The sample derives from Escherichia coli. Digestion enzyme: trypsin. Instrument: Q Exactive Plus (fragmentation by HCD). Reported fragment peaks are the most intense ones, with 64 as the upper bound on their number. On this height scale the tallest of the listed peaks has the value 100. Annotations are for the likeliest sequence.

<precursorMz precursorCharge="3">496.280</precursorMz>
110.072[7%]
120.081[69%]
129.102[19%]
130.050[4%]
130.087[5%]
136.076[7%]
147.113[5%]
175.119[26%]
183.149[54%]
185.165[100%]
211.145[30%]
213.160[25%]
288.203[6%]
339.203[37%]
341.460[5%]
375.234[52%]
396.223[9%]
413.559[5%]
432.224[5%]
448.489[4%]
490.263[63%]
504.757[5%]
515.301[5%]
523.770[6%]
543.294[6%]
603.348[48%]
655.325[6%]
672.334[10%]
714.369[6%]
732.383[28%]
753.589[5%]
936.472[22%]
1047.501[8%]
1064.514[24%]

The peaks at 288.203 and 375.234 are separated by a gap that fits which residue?
The peaks are 87.031 apart, matching serine (S) with residue mass 87.032.

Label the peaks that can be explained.
| m/z | ion |
|---|---|
| 120.081 | F immonium |
| 175.119 | y1 |
| 183.149 | internal-PL-CO |
| 185.165 | a2 |
| 211.145 | internal-PL |
| 213.160 | b2 |
| 288.203 | y2 |
| 339.203 | internal-PLQ |
| 375.234 | y3 |
| 396.223 | internal-PLQG |
| 490.263 | y4 |
| 523.770 | y9-H2O++ |
| 543.294 | internal-PLQGF |
| 603.348 | y5 |
| 672.334 | internal-PLQGFE |
| 732.383 | y6 |
| 936.472 | y8 |
| 1047.501 | y9-NH3 |

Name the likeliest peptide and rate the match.
LVPLQGFELDSLR (near certain, 99%)

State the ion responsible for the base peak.
The ion a2 gives the peak at m/z 185.165; it corresponds to the first 2 residues (LV), charge 1+, minus CO.